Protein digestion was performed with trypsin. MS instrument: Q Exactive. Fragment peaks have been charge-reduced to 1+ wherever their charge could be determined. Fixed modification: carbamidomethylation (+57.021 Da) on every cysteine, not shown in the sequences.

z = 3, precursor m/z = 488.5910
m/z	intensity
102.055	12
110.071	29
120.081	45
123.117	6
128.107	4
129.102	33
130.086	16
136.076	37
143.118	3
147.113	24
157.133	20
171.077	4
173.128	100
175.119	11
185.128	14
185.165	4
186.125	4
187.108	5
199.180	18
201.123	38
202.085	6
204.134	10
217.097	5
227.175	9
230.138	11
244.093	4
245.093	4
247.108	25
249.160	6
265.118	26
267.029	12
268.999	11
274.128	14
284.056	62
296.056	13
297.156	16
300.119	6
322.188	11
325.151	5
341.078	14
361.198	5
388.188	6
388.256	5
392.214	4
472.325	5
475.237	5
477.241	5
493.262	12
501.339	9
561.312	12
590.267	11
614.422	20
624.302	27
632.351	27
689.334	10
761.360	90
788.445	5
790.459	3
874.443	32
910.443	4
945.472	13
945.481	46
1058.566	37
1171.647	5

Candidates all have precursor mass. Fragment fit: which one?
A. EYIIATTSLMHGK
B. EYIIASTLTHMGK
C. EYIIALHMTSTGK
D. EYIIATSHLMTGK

C, namely EYIIALHMTSTGK.

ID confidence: 0.99
What each peak is:
102.055,a1
110.071,immonium H
129.102,y1-H2O
130.086,y1-NH3
136.076,immonium Y
147.113,y1
186.125,y2-H2O
187.108,y2-NH3
204.134,y2
265.118,a2
322.188,ALH internal
388.188,b3-H2O
392.214,y4
493.262,y5
624.302,y6
761.360,y7
874.443,y8
945.481,y9
1058.566,y10
1171.647,y11